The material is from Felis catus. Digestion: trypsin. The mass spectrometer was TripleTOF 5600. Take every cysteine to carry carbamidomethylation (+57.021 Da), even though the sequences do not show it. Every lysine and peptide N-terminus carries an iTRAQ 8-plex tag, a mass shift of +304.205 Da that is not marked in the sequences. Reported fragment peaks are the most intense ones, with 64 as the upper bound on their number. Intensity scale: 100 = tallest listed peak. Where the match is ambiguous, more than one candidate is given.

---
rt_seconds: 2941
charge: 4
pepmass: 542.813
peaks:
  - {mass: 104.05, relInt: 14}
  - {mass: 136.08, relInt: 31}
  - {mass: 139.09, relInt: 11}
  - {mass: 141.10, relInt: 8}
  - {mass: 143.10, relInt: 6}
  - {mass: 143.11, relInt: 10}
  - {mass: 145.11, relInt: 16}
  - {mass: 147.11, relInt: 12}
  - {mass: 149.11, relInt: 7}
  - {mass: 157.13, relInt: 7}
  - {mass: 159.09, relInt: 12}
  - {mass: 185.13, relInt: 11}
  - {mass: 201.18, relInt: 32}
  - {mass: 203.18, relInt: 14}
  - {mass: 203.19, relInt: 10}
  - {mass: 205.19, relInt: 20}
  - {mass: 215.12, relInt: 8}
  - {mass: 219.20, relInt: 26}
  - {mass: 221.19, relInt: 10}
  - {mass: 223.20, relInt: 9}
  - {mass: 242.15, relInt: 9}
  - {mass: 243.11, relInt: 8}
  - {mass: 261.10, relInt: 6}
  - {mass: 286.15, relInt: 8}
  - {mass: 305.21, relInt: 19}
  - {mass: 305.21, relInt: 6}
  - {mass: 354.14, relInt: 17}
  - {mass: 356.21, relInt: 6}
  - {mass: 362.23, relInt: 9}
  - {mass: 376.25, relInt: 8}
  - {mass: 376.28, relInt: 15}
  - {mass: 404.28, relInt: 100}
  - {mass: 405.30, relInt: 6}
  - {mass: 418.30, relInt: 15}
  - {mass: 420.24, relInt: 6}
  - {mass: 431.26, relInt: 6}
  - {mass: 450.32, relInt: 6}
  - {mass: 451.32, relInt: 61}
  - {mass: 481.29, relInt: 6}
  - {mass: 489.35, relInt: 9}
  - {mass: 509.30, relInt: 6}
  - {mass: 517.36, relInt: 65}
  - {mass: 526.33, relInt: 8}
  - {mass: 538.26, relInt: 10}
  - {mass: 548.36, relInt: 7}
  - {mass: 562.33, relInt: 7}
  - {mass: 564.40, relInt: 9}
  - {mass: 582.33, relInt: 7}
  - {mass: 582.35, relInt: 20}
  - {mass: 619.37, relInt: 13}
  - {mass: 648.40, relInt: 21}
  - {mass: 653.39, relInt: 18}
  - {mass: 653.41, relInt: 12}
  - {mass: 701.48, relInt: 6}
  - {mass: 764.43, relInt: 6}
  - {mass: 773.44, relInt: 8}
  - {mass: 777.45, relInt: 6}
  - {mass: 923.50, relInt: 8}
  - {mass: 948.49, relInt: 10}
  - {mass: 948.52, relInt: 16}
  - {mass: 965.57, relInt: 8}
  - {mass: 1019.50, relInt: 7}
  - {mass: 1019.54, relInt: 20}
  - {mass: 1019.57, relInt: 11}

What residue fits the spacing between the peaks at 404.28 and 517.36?
Delta = 113.08; match: leucine or isoleucine (L/I) (residue mass 113.08).

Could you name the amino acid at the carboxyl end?
K (lysine).

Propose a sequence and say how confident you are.
VIMEGGGALAALQAMK
Match probability: 99%
Not ruled out: -

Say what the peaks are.
- b1, 404.28
- b2, 517.36
- y1, 451.32
- b3, 648.40
- y2, 582.35
- b8, 1019.54
- cleaved tag, 305.21
- y3, 653.39
- b7, 948.52
- a1, 376.28
- imm(M), 104.05
- int(AL), 185.13
- y7-NH3, 1019.57
- y6, 965.57
- int(AL-CO), 157.13
- b4, 777.45
- y4-NH3, 764.43